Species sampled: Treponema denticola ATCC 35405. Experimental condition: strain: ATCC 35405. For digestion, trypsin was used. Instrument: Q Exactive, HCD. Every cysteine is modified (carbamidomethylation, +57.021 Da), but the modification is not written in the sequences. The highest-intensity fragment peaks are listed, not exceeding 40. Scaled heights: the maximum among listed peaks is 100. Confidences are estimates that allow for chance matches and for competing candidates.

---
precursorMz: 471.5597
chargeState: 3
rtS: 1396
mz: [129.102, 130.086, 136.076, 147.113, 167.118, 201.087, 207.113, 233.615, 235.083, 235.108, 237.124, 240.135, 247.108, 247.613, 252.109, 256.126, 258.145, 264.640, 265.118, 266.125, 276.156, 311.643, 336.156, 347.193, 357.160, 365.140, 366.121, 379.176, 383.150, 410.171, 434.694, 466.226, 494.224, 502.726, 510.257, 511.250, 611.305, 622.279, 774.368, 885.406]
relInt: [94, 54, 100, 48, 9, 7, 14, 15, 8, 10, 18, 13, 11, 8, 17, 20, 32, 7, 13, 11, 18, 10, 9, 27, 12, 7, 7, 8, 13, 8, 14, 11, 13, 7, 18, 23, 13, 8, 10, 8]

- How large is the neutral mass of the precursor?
  Take the m/z, subtract 1.00728, multiply what remains by 3, and you get 1411.657 Da.

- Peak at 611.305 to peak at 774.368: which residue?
  The difference is 163.063, which corresponds to tyrosine (Y), residue mass 163.063.

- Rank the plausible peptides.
  KMNHQYTYAEK 0.99

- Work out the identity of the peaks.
  147.113 -> y1 | 276.156 -> y2 | 347.193 -> y3 | 510.257 -> y4 | 611.305 -> y5 | 774.368 -> y6 | 511.250 -> b4 | 256.126 -> b4(2+) | 129.102 -> y1-H2O | 130.086 -> y1-NH3 | 258.145 -> y2-H2O | 379.176 -> y6-NH3(2+) | 357.160 -> b3-NH3 | 494.224 -> b4-NH3 | 247.613 -> b4-NH3(2+) | 622.279 -> b5-NH3 | 311.643 -> b5-NH3(2+) | 885.406 -> b7-H2O | 201.087 -> int AE | 207.113 -> int YA-CO | 235.108 -> int YA | 237.124 -> int YT-CO | 247.108 -> int YT-H2O | 252.109 -> int NH | 265.118 -> int YT | 266.125 -> int HQ | 336.156 -> int TYA | 383.150 -> int MNH | 136.076 -> Imm-Y